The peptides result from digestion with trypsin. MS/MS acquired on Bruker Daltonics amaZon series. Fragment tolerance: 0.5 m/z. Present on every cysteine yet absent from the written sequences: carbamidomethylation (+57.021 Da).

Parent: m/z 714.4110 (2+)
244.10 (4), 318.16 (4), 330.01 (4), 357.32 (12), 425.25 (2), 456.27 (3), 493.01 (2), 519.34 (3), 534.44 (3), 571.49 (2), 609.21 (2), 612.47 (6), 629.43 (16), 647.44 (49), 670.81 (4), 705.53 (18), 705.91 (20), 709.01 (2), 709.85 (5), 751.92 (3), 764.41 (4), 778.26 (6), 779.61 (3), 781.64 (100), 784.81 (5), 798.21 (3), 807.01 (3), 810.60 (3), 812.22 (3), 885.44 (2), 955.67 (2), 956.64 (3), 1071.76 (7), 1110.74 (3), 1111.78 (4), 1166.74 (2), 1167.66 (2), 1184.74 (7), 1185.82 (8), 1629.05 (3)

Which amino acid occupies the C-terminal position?
Lysine, symbol K.

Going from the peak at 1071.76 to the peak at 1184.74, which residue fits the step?
Spacing 112.98 -> leucine or isoleucine (L/I), residue mass 113.08.

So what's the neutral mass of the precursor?
That works out to 1426.807 Da: (m/z − 1.00728) × 2.

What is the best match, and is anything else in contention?
GFLDTLPLDVLPK, 99%

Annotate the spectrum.
y2 = 244.10 | y3 = 357.32 | y4 = 456.27 | y5 = 571.49 | y7 = 781.64 | y10 = 1110.74 | y11++ = 612.47 | b3 = 318.16 | b5 = 534.44 | b6 = 647.44 | b10 = 1071.76 | b11 = 1184.74 | y7-NH3 = 764.41 | b6-H2O = 629.43 | b11-H2O = 1166.74 | precursor-H2O++ = 705.53 | b11-H2O M+1 = 1167.66

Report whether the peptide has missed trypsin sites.
Count: 0.